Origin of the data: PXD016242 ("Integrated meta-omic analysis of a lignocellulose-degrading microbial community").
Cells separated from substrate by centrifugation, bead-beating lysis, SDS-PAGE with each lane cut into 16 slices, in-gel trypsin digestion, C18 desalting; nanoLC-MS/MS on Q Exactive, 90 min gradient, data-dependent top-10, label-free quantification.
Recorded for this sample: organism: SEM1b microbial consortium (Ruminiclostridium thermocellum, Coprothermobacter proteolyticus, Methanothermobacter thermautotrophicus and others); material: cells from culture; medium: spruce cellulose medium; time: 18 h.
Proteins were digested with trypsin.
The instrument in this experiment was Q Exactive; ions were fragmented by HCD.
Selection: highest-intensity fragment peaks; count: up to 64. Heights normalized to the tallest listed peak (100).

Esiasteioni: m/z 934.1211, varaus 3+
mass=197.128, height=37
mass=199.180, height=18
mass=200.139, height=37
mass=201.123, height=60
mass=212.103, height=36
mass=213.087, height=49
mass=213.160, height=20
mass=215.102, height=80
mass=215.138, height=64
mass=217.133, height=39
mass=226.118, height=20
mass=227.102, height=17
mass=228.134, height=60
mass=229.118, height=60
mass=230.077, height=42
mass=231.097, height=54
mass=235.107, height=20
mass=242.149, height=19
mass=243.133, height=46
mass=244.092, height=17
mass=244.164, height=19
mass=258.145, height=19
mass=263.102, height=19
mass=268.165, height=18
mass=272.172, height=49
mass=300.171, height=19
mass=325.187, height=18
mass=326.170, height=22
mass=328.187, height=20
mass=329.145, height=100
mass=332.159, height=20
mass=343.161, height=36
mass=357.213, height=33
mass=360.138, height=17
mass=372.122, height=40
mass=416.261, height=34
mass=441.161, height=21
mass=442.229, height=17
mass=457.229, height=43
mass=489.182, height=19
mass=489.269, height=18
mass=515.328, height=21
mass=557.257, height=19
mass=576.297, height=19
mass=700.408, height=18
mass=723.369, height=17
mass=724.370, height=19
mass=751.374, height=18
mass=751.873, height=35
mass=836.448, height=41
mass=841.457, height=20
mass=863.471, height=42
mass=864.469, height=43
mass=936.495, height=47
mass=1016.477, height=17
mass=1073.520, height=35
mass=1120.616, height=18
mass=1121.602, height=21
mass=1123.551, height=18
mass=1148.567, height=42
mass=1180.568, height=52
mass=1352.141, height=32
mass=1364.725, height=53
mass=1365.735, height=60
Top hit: VDNLDVLEIWVEM[Oxidation]NQQLFSDQVK + a sodium ion in place of a proton (+21.982 Da) (site open) (prob. 40%)
Annotation: 215.10 = b2 | 329.15 = b3 | 357.21 = y3-NH3 | 442.23 = b4 | 489.27 = y4 | 557.26 = b5 | 576.30 = y5 | 723.37 = y6 | 836.45 = y7 | 1016.48 = y16++